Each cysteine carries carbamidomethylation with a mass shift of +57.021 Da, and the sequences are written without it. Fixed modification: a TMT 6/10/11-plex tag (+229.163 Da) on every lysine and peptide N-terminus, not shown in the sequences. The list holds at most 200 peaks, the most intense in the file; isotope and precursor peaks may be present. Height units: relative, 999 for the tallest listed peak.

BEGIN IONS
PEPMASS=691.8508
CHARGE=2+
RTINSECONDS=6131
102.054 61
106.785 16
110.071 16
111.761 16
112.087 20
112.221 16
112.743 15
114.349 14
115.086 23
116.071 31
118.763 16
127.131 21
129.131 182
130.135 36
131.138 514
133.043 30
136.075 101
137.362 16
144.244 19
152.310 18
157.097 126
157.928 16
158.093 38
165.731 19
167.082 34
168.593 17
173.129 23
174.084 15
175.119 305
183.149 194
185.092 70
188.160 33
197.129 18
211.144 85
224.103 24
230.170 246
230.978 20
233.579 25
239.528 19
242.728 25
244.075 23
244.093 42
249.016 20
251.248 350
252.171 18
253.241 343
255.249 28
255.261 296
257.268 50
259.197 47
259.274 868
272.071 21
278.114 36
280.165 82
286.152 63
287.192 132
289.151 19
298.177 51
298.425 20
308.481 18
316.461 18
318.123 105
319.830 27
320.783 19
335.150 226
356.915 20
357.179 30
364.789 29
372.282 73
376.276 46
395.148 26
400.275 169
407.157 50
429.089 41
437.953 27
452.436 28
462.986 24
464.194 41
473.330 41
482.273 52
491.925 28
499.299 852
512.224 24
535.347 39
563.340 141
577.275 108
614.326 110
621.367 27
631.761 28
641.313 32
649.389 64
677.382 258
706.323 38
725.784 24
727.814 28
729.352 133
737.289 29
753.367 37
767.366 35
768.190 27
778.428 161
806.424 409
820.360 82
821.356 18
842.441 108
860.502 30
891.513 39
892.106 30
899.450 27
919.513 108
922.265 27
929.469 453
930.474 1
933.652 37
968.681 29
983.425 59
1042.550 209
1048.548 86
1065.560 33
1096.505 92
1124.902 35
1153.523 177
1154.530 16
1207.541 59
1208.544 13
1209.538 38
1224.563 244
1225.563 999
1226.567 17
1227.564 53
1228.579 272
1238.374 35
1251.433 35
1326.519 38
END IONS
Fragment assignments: 175.119 y1; 335.150 y2; 464.194 y3; 577.275 y4; 706.323 y5; 820.360 y6; 983.425 y7; 1096.505 y8; 287.192 b1; 400.275 b2; 563.340 b3; 677.382 b4; 806.424 b5; 919.513 b6; 1048.548 b7; 158.093 y1-NH3; 318.123 y2-NH3; 259.197 a1; 372.282 a2; 535.347 a3; 649.389 a4; 778.428 a5; 891.513 a6; 357.179 internal-NEL; 407.157 internal-YNE; 102.054 immonium E; 112.087 immonium R-NH3; 133.043 immonium C(cam); 136.075 immonium Y; 230.170 cleaved tag; 127.131 reporter ion; 129.131 reporter ion; 130.135 reporter ion; 131.138 reporter ion; 821.356 y6 iso1
Call: GLYNELECR
Conf.: near certain
Not ruled out: none found
Theoretical neutral mass: 1381.6863 Da
Precursor error: +0.5 ppm
Matched intensity: 34%
Organism: Mytilus galloprovincialis
Precursor neutral mass: 1381.687 Da
Residues whose order the peaks leave open: none

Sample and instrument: Derived from Mytilus galloprovincialis. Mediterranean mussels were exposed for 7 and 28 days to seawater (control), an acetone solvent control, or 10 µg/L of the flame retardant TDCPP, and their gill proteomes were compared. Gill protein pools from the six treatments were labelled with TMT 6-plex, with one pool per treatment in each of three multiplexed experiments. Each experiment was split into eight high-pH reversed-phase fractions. Experimental condition: run type: fraction series; material: gills; mixed conditions: control, solvent control (acetone) and TDCPP 10 µg/L at 7 and 28 days; extract: high pH reversed-phase peptide fraction; fraction: fraction 2. The protein sample was treated with trypsin for digestion. The experiment used LTQ Orbitrap Elite as its mass spectrometer.